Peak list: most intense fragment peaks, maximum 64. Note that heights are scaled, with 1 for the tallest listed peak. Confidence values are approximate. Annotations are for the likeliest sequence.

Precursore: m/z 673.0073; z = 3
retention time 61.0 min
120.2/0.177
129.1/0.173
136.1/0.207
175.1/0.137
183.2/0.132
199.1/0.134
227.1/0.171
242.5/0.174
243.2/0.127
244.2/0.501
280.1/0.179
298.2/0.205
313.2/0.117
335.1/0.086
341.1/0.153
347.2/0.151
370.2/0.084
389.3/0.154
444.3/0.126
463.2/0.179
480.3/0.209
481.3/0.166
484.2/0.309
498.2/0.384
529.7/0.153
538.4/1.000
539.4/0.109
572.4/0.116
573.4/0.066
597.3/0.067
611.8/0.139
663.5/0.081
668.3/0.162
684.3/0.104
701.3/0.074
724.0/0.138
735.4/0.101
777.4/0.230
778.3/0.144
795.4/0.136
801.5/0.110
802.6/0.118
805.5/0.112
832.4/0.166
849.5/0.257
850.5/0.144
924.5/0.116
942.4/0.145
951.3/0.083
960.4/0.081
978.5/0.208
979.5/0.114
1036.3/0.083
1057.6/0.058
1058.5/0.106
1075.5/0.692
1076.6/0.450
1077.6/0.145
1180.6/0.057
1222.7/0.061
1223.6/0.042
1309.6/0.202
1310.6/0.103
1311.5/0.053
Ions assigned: {"y(2) +PK": 244.2, "y(4) +SL": 444.3, "y(5) +Q": 572.4, "y(6) +Y": 735.4, "y(7) +N": 849.5, "y(8) +E": 978.5, "y(9) +P": 1075.5, "y(9)^2+": 538.4, "y(10) +F": 1222.7, "y(10)^2+": 611.8, "y(11) +S": 1309.6, "b(4)": 370.2, "b(5) +Q": 498.2, "b(8) +PLS": 795.4, "b(9) +F": 942.4, "y(1)-H2O": 129.1, "y(2)-NH3": 227.1, "y(7)-NH3": 832.4, "y(8)-H2O": 960.4, "y(9)-H2O": 1057.6, "y(9)-NH3": 1058.5, "b(5)-H2O": 480.3, "b(8)-H2O": 777.4, "b(9)-H2O": 924.5, "imm(F)": 120.2, "imm(Y)": 136.1, "y(7) iso1": 850.5, "y(8) iso1": 979.5, "y(9) iso1": 1076.6, "y(10) iso1": 1223.6, "y(11) iso1": 1310.6}
Hits:
#1 QGPSQPLSFPENYQSLPK - 99%
Modifications: none; Chemical formula: C91H137N23O29; Calculated monoisotopic mass: 2015.9953 Da; Precursor error: +2.4 ppm; Matched intensity: 61%; Bonds covered: 11 of 17; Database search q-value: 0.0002; Protein's organism: Mus musculus

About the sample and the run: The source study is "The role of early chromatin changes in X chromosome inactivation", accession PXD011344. The sample originates from Mus musculus. Sample details: strain: TX1072 female embryonic stem cell line or derived clone; material: embryonic stem cell nuclear extract; extract: anti-FLAG immunoprecipitation, on-bead digest. Digested with trypsin. Spectra from Orbitrap Fusion, fragmentation method HCD. MS2 resolution: low (0.5 m/z tolerance).